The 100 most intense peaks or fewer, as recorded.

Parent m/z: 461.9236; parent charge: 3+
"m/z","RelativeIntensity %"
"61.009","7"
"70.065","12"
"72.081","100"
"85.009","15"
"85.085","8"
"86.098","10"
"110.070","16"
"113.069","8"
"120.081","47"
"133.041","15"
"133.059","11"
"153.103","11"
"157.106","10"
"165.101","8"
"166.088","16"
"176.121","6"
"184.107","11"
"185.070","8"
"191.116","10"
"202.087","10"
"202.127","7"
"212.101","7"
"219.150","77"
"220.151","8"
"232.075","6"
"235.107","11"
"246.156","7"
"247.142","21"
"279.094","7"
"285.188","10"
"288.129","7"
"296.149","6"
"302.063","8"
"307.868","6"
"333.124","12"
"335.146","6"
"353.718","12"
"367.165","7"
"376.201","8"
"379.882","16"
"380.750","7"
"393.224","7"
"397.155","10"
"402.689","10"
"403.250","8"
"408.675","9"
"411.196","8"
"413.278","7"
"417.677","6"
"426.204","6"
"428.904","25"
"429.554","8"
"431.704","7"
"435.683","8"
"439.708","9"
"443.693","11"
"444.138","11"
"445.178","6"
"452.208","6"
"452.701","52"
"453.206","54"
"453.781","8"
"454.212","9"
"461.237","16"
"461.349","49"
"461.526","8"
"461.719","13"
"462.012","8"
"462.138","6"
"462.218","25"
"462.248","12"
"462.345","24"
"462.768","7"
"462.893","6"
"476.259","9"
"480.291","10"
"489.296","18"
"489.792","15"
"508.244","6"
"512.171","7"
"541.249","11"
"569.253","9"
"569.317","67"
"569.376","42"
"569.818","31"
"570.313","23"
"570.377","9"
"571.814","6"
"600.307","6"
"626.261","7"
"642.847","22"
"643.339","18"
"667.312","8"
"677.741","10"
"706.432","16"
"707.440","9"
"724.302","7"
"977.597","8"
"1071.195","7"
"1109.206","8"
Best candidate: VFC[+57.0215]ATVHPLLAR (99%)
Mods: carbamidomethylation on C3; Precursor mass error: -0.2 ppm; Share of listed intensity explained: 42%; Bonds covered: 8 of 11; From protein: Ribose-phosphate pyrophosphokinase (prsA, I3R168); Observed mass: 1382.749 Da; Order not fixed by the main ion series: P8-L10, A11-R12
Ions assigned: 72.081 -> V immonium | 219.150 -> a2+ | 569.317 -> y10++ | 120.081 -> F immonium | 569.376 -> y5+ | 569.818 -> y10++ iso1 | 642.847 -> y11++ | 247.142 -> b2+ | 489.296 -> y9++ | 110.070 -> H immonium | 706.432 -> y6+ | 133.041 -> C(cam) immonium | 70.065 -> P immonium | 333.124 -> internal C[+57.0215]AT | 353.718 -> y6++ | 480.291 -> y9-H2O++ | 86.098 -> L/I immonium | 285.188 -> y5++ | 157.106 -> y1-H2O+ | 707.440 -> y6+ iso1 | 570.377 -> y5+ iso1 | 220.151 -> a2+ iso1 | 453.781 -> y8++ | 403.250 -> y7++ | 977.597 -> y9+ | 246.156 -> y2+ | 232.075 -> internal C[+57.0215]A

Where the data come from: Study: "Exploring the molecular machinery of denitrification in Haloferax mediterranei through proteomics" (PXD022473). Sample from Haloferax mediterranei ATCC 33500. Sample conditions: strain: R-4 (ATCC 33500); material: membrane fraction (detergent micelles); genotype: wild type; treatment: anaerobic with 50 mM nitrate (denitrifying); time: 6 days anaerobic incubation; medium: 20% salt water with 0.5% yeast extract; extract: Triton X-100 solubilised membrane proteins; method: reversed-phase peptide LC, positive ESI QTOF, Auto MS/MS. The protease used was trypsin. Ion dissociation was performed by CID.